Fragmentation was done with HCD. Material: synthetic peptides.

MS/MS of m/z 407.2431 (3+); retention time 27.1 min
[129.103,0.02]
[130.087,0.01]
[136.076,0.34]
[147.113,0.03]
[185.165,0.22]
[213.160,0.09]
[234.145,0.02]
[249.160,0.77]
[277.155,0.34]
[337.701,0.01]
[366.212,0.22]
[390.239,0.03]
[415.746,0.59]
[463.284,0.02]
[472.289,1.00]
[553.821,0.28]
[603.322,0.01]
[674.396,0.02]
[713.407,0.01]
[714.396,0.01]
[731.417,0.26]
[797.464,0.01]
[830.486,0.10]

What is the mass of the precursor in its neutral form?
Evaluating 3 × (m/z − 1.00728) gives 1218.707 Da.

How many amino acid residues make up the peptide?
The peptide has 12 residues.

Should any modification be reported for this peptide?
No, nothing to report.

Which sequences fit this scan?
LYIVGGVRGASK (99%)

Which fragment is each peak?
472.289: y10++, 249.160: a2, 415.746: y9++, 136.076: imm Y, 277.155: b2, 553.821: y11++, 731.417: y8, 185.165: internal IV-CO, 366.212: y8++, 830.486: y9, 213.160: internal IV, 147.113: y1, 390.239: b3, 129.103: y1-H2O, 463.284: y10-H2O++, 234.145: y2, 674.396: y7, 713.407: y8-H2O, 337.701: y7++, 130.087: y1-NH3, 714.396: y8-NH3

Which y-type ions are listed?
y1, y2, y7, y8, y9, y10 and y11.